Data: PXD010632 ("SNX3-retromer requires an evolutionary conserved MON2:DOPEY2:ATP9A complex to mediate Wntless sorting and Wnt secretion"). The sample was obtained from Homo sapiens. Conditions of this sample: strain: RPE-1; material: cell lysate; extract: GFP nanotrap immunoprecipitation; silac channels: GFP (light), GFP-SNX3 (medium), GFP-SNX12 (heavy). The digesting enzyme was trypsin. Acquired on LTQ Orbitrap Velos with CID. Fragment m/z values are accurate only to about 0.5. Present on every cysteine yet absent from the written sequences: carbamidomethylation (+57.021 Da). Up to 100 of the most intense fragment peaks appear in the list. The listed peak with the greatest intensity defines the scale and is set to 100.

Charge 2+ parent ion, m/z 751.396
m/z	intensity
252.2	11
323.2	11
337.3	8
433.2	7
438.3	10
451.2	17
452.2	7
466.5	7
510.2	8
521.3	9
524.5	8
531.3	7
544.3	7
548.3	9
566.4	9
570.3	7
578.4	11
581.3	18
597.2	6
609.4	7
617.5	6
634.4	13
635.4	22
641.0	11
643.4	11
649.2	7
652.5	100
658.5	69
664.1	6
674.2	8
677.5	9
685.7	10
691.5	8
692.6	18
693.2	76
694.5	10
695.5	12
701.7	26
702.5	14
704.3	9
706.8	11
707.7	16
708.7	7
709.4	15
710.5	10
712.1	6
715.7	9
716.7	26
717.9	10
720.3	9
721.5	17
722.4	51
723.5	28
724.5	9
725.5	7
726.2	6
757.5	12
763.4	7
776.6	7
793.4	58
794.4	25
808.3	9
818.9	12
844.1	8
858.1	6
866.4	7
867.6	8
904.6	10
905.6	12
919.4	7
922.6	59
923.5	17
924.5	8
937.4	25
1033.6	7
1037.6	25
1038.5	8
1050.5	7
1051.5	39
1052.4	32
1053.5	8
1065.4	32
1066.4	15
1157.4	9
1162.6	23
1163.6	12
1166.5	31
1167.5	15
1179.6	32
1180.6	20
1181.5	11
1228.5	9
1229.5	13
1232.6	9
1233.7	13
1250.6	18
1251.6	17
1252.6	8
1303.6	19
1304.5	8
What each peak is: 252.2 -> y(2), 521.3 -> y(5), 578.4 -> y(6), 635.4 -> y(7), 722.4 -> y(8), 793.4 -> y(9), 922.6 -> y(10), 1051.5 -> y(11), 1179.6 -> y(12), 658.5 -> y(13)^2, 451.2 -> b(4), 709.4 -> b(6), 867.6 -> b(8), 924.5 -> b(9), 1250.6 -> b(13), 1033.6 -> y(11)-18, 433.2 -> b(4)-18, 691.5 -> b(6)-18, 763.4 -> b(7)-17, 1232.6 -> b(13)-18, 1233.7 -> b(13)-17, 1050.5 -> a(11), 323.2 -> y(3) or b(3), 1162.6 -> b(12)-17 or y(12)-17, 723.5 -> y(8) 13C, 794.4 -> y(9) 13C, 923.5 -> y(10) 13C, 1052.4 -> y(11) 13C, 1180.6 -> y(12) 13C, 1251.6 -> b(13) 13C
Assignment: VSK(+8)QEEASGGPTAPK(+8), probability 99%
Modified residues: a heavy SILAC label on K3 and a heavy SILAC label on K15 | Elemental formula: C50[13C]12H104N14[15N]4O24 | Theoretical neutral mass: 1500.7755 Da | Share of listed intensity explained: 41% | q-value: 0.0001 | From protein: Vasodilator-stimulated phosphoprotein (VASP, P50552) | Protein positions: 238-252 | Species: Homo sapiens | Observed mass: 1500.777 Da | Residues the ladder does not order: V1-S2, P11-A13, P14-K15